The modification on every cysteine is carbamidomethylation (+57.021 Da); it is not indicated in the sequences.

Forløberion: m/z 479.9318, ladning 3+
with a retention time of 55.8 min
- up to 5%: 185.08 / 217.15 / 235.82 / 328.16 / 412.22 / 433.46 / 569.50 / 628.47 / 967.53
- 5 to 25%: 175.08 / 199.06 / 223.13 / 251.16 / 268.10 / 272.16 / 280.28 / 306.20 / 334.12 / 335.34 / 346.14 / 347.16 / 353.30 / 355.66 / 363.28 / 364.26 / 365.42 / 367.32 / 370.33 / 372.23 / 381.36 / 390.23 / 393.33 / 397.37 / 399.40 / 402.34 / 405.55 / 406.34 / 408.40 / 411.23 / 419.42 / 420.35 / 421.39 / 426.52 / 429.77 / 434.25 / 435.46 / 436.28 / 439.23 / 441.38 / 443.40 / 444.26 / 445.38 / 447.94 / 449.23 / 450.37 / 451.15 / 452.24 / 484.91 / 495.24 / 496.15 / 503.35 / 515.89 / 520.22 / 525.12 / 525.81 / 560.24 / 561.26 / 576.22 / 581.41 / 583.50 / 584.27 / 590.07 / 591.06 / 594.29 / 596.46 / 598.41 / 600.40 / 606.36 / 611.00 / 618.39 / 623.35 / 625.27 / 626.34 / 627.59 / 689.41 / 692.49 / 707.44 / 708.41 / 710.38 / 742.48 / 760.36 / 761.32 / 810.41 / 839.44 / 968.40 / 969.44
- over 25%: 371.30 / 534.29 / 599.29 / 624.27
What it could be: {"LR(+10)ITESEEVVSR(+10)": 0.99}
Theoretical neutral mass: 1436.7738 Da
Mass error: -0.2 ppm
Matched intensity: 33%
Species: Homo sapiens
Stretches of unproven order: L1-I3, T4-E5
Assigned peaks: y1+ (185.08); y2+ (272.16); y3+ (371.30); y5+ (599.29); b3+ (393.33); b5+ (623.35); b6+ (710.38); b7+ (839.44); b7++ (420.35); b8+ (968.40); b9++ (534.29); y4-H2O+ (452.24); b5-NH3+ (606.36); b7-H2O++ (411.23); y3+ isotope (372.23); y5+ isotope (600.40); b8+ isotope (969.44)

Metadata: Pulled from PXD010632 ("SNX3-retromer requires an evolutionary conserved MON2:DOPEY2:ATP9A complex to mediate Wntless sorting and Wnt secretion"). The sample comes from Homo sapiens. Experimental condition: strain: RPE-1; material: cell lysate; extract: GFP nanotrap immunoprecipitation; silac channels: GFP (light), GFP-SNX3 (medium), GFP-SNX12 (heavy). enzyme=trypsin. For these measurements the instrument was LTQ Orbitrap Velos and fragmentation was done by CID. Fragment m/z values are accurate only to about 0.5.